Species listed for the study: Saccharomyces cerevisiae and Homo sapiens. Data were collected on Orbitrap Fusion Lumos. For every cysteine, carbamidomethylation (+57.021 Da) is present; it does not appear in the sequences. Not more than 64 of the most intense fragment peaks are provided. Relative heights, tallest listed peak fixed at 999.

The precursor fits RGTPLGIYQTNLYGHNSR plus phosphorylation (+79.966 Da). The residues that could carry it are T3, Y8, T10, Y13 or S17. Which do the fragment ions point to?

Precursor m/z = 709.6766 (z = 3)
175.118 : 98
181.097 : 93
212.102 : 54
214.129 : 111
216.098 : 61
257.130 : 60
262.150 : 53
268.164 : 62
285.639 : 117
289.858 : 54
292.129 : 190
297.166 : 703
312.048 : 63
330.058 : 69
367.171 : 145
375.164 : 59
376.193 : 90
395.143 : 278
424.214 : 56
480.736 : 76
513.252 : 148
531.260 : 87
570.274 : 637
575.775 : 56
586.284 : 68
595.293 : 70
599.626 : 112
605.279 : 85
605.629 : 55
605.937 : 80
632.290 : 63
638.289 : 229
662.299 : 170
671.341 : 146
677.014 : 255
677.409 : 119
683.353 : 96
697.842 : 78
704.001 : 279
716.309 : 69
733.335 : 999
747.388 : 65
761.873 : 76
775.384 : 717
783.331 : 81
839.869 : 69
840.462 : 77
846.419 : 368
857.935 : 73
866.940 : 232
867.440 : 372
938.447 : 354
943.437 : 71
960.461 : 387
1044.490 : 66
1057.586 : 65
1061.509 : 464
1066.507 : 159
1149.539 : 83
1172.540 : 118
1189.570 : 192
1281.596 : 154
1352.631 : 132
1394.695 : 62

RGT[+79.9663]PLGIYQTNLYGHNSR, modified at T3. Fits T3, not Y8: b(3) at 395.143, b(7) at 775.384 and y(15)(2+) at 866.940. Agreement with b(7) at 775.384, b(8) at 938.447 and y(9) at 1061.509 is found for T3 but not for T10. ion(s): y(6) at 733.335, b(7) at 775.384 and y(9) at 1061.509 | fits: T3 | does not fit: Y13.

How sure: 0.99
Annotation: 175.118 y(1); 262.150 y(2); 376.193 y(3); 513.252 y(4); 257.130 y(4)(2+); 570.274 y(5); 285.639 y(5)(2+); 733.335 y(6); 367.171 y(6)(2+); 846.419 y(7); 960.461 y(8); 480.736 y(8)(2+); 1061.509 y(9); 531.260 y(9)(2+); 1189.570 y(10); 595.293 y(10)(2+); 1352.631 y(11); 761.873 y(13)(2+); 866.940 y(15)(2+); 214.129 b(2); 395.143 b(3); 605.279 b(5); 662.299 b(6); 775.384 b(7); 938.447 b(8); 1066.507 b(9); 1281.596 b(11); 697.842 b(12)(2+); 716.309 y(6)-17; 943.437 y(8)-17; 1044.490 y(9)-17; 1172.540 y(10)-17; 586.284 y(10)-18(2+); 857.935 y(15)-18(2+); 297.166 b(3)-98; 677.409 b(7)-98; 1149.539 b(10)-18; 632.290 b(11)-18(2+); 747.388 a(7); 677.014 precursor-98(3+); 704.001 precursor-17(3+); 216.098 int(TN); 268.164 int(PLG); 292.129 int(YQ); 867.440 y(15)(2+)+i